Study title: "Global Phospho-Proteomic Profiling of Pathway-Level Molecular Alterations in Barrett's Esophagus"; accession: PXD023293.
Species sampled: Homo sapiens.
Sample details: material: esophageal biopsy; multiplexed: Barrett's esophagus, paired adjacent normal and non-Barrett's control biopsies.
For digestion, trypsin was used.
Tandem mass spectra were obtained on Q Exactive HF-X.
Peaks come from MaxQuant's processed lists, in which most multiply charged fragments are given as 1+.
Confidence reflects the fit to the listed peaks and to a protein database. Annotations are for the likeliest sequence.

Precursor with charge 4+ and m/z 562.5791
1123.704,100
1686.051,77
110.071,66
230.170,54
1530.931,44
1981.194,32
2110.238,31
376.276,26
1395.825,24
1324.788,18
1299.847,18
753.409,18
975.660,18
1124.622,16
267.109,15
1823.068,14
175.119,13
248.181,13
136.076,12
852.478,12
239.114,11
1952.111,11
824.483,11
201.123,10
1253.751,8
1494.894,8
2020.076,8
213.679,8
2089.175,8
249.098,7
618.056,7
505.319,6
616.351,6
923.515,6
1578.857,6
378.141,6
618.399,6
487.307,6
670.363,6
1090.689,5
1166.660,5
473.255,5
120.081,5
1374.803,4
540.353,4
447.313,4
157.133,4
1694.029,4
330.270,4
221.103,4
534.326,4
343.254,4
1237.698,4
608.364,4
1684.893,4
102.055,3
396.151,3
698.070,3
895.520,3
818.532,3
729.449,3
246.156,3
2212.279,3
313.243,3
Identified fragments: y1 +K(tmt) 376.276, y2 +E 505.319, y3 +L 618.399, y4 +K(tmt) 975.660, y5 +D 1090.689, y6 +Y 1253.751, y7 +A 1324.788, y8 +A 1395.825, y9 +V 1494.894, y10^3 +K(tmt) 618.056, y11 +E 1981.194, y12 +E 2110.238, b2 +HE 267.109, b3 +E 396.151, b4 +K(tmt) 753.409, b5 +V 852.478, b6 +A 923.515, y2-18 487.307, b2-18 249.098, b3-18 378.141, a2 239.114, a5 824.483, a6 895.520, int. EEK(tmt) 616.351, imm. E 102.055, imm. H 110.071, imm. Y 136.076, whole tag 230.170
Putative IDs:
1) HEEK(tmt)VAAYDK(tmt)LEK(tmt) (confident, 99%)
PTMs: a TMT 6/10/11-plex tag on K4, a TMT 6/10/11-plex tag on K10 and a TMT 6/10/11-plex tag on K13
Calculated mass: 2246.2879 Da
Error: -0.3 ppm
Intensity explained: 50%
Backbone bonds with an ion: 12 of 12
Protein: Myosin-9 (MYH9, P35579)
Protein positions: 1401-1413
Organism: Homo sapiens
Measured neutral mass: 2246.287 Da
Residues whose order the peaks leave open: none